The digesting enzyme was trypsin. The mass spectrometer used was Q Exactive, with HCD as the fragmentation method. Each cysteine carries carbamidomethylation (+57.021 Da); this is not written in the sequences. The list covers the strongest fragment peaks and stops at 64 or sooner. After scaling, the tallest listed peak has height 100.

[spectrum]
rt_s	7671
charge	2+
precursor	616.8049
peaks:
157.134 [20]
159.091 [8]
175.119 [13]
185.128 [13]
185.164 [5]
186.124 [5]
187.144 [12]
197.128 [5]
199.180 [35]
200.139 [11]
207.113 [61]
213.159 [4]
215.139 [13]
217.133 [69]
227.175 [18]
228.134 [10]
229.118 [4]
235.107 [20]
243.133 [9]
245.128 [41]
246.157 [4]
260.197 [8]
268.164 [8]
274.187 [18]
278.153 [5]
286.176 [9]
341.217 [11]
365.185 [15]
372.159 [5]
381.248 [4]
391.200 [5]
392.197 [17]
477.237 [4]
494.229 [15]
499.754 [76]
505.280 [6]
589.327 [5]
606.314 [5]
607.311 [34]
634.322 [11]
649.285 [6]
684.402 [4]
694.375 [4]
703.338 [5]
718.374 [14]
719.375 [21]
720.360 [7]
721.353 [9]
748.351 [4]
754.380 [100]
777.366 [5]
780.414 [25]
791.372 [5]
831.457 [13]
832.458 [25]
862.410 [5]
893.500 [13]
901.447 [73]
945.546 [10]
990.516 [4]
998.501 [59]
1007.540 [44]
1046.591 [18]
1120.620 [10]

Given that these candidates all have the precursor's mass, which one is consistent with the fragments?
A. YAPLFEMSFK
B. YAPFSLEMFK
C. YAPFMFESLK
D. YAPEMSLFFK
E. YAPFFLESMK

E, sequence YAPFFLESMK. Matched b and y ions per candidate: 5 for A, 5 for B, 6 for C, 4 for D and 9 for E.

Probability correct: 99%
Labelled peaks:
- y2 +MK, 278.153
- y3 +S, 365.185
- y4 +E, 494.229
- y5 +L, 607.311
- y6 +F, 754.380
- y7 +F, 901.447
- y8 +P, 998.501
- y8²⁺, 499.754
- b2 +YA, 235.107
- a2, 207.113
- internal LE-CO, 215.139
- internal PF-CO, 217.133
- internal LE, 243.133
- internal PF, 245.128
- internal PFF, 392.197
- internal FLES, 477.237
- internal PFFL, 505.280
- internal PFFLE, 634.322
- internal PFFLES, 721.353
Probably co-isolated: AITLLELSDVR [z=2] - y1 175.119, b2 185.128, y2 274.187, b3 286.176, y5 589.327, y6 718.374, y7 831.457